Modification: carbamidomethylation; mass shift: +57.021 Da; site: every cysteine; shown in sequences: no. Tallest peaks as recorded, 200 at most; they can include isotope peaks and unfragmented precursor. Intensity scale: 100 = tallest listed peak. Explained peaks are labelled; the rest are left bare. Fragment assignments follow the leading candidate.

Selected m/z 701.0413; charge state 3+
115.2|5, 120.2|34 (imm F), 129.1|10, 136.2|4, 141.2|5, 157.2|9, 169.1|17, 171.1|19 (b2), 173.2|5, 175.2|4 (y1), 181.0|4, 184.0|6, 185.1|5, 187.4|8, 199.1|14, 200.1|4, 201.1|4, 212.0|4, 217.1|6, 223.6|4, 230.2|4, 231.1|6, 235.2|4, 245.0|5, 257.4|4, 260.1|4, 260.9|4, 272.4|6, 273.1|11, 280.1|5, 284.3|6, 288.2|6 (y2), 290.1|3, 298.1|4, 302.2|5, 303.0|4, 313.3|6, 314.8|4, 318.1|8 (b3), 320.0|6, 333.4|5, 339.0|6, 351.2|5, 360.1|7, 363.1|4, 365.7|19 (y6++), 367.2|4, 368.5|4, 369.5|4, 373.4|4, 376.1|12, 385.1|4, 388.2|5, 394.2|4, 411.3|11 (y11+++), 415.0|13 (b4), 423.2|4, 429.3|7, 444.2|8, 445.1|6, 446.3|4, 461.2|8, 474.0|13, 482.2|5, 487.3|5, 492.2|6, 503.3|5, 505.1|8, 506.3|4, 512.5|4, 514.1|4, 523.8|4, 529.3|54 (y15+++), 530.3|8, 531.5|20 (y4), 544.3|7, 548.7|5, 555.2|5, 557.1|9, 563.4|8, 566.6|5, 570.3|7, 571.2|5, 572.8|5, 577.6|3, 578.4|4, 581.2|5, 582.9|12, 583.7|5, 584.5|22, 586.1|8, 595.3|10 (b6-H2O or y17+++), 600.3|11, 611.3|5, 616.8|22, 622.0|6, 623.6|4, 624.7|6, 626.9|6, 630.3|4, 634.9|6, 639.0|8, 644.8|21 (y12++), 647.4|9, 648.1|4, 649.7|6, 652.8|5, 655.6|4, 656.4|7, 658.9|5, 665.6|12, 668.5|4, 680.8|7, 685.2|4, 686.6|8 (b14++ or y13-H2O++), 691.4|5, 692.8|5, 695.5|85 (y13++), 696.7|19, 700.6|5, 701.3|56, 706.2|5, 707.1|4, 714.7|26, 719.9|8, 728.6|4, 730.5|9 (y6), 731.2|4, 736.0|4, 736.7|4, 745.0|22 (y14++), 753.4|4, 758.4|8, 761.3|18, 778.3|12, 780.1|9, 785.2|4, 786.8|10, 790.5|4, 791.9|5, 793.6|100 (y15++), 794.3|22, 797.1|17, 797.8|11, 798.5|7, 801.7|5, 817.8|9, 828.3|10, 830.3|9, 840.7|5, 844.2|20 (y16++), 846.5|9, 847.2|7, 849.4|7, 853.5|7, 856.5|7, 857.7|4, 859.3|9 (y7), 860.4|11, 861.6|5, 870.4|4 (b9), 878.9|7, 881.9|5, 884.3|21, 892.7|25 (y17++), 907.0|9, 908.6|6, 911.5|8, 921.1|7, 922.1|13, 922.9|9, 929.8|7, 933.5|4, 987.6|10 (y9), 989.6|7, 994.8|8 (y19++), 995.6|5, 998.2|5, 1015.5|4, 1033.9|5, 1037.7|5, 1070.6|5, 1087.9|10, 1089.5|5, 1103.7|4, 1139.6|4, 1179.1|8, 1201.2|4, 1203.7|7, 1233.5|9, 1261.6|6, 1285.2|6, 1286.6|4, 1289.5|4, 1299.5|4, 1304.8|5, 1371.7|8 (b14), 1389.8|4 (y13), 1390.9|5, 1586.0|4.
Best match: IGFPTPVTGPFGAEAKDQIR
Reliability: high
Mods: none
Precursor mass error: +0.8 ppm
Bonds covered: 15 of 19
Protein: ABC transporter substrate-binding protein (KEC54_07240, A0A2N9AVN4)
Location: 43-62
Protein's organism: Methylorubrum extorquens
Precursor neutral mass: 2100.102 Da

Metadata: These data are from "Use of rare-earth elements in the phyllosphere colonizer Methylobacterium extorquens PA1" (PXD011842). Derived from Methylorubrum extorquens PA1. Recorded for this sample: strain: PA1; material: bacterial cells. Protein digestion was performed with trypsin. Data were collected with HCD fragmentation on Orbitrap Fusion. Fragment masses are of low resolution, good to about 0.5 m/z.